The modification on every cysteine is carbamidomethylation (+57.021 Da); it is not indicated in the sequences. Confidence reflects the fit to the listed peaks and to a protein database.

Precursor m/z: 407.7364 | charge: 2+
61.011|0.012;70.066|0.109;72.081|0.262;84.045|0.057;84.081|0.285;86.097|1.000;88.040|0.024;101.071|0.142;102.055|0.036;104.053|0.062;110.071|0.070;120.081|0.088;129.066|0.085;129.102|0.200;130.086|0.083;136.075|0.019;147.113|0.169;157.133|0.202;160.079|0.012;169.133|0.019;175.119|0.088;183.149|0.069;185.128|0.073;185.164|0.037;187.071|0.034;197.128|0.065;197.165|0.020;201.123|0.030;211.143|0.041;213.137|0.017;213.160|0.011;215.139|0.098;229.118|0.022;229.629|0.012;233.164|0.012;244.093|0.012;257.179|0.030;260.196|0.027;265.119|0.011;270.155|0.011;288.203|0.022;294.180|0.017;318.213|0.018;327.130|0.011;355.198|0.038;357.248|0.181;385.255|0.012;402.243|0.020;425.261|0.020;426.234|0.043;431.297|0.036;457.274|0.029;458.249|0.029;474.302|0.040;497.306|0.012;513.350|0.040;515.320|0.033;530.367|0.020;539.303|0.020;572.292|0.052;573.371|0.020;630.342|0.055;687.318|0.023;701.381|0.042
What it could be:
* LADGTPIK: 99%
PTMs: none; Theoretical neutral mass: 813.4596 Da; Intensity explained: 59%; Order not shown by the fragments: G4-T5
Ion assignments: 147.113 = y(1); 260.196 = y(2); 357.248 = y(3); 515.320 = y(5); 630.342 = y(6); 701.381 = y(7); 185.128 = b(2); 129.102 = y(1)-H2O; 130.086 = y(1)-NH3; 497.306 = y(5)-H2O; 157.133 = a(2); 183.149 = internal PI-CO; 187.071 = internal AD; 211.143 = internal PI; 244.093 = internal ADG; 70.066 = Imm-P; 84.081 = Imm-K-NH3; 86.097 = Imm-L/I; 88.040 = Imm-D

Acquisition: In terms of species, the sample is from Glycine max. Soybean seeds were inoculated with the rhizobacteria Rhizobium sp. SL42, Hydrogenophaga sp. SL48, or both, with or without Bradyrhizobium japonicum, and grown under optimal or 150 mM NaCl conditions. Leaf proteomes were compared between inoculated and control plants to study growth promotion and salt stress responses. Experimental condition: material: leaf; setting: growth chamber, vermiculite; time: 28 days after planting. Peptides were produced with trypsin as the protease. Acquired on Q Exactive HF.